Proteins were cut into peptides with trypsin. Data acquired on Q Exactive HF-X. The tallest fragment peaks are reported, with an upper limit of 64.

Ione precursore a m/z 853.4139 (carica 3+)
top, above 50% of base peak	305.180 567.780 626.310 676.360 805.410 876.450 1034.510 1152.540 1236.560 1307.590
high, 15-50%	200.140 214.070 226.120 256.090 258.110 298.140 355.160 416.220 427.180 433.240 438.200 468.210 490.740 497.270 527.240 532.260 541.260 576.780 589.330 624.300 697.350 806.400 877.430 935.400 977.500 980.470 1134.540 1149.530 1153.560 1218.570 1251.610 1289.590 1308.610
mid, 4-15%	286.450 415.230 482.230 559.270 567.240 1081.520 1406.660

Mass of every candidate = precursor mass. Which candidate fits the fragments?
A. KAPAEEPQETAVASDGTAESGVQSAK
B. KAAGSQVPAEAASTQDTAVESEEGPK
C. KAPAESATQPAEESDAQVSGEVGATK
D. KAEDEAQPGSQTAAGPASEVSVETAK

A, i.e. KAPAEEPQETAVASDGTAESGVQSAK.

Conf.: 99%
Peak identities: b2 200.140 | int(PQ) 226.120 | int(QE) 258.110 | int(PAE) 298.140 | y3 305.180 | int(EPQ) 355.160 | y4-H2O 415.230 | y4-NH3 416.220 | int(PAEE) 427.180 | y4 433.240 | b9-NH3^2 482.230 | b9^2 490.740 | b5 497.270 | b10-H2O^2 532.260 | b10^2 541.260 | b11-H2O^2 567.780 | b11^2 576.780 | y6 589.330 | b6 626.310 | y7 676.360 | y8 805.410 | y9 876.450 | b18^2 877.430 | y10 977.500 | b9 980.470 | y11 1034.510 | b10 1081.520 | b11-H2O 1134.540 | y12 1149.530 | b11 1152.540 | y13-H2O 1218.570 | y13 1236.560 | b12 1251.610 | y14-H2O 1289.590 | y14 1307.590 | y15 1406.660